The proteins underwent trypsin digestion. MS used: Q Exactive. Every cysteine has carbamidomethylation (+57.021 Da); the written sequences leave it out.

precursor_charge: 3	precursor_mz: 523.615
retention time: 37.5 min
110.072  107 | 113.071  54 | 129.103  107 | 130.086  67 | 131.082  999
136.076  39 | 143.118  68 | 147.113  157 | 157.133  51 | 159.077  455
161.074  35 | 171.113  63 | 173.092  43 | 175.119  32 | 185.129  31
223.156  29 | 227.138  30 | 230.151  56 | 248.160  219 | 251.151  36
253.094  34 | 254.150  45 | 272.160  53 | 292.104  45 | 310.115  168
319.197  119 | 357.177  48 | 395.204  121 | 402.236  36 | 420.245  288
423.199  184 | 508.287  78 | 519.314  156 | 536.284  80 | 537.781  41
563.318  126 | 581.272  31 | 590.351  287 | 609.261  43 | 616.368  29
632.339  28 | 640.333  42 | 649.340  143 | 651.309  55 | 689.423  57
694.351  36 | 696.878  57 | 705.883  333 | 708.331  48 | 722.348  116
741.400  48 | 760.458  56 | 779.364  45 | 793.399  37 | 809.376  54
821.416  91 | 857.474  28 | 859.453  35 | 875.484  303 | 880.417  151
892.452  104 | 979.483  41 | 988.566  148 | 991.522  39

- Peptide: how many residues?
  16 residues in total.

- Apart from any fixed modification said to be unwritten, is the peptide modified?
  No, nothing to report.

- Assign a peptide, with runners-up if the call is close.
  SALGDHIDAVAVTATK, very high

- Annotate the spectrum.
  131.082 a2, 159.077 b2, 705.883 y14++, 875.484 y9, 420.245 y4, 590.351 y6, 248.160 y2, 423.199 int(LGDH), 310.115 int(GDH), 147.113 y1, 519.314 y5, 880.417 b9, 988.566 y10, 649.340 y13++, 563.318 y11++, 319.197 y3, 110.072 H immonium, 129.103 y1-H2O, 143.118 int(LG-CO), 130.086 y1-NH3, 171.113 int(LG), 689.423 y7, 696.878 y14-H2O++, 760.458 y8, 230.151 y2-H2O, 809.376 b8, 272.160 b3, 157.133 int(AL-CO), 741.400 y15++, 357.177 int(ALGD), 254.150 b3-H2O, 173.092 int(TA), 640.333 y13-H2O++, 979.483 b10, 251.151 int(HI), 402.236 y4-H2O, 694.351 b7, 253.094 int(DH), 185.129 int(AL), 581.272 b6, 223.156 int(HI-CO), 857.474 y9-H2O

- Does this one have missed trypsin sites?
  It has none.

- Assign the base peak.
  The peak at m/z 131.082 is a2: the first 2 residues (SA), charge 1+, minus CO.

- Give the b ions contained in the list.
  b2, b3, b6, b7, b8, b9 and b10.

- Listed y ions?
  y1, y2, y3, y4, y5, y6, y7, y8, y9, y10, y11, y13, y14 and y15.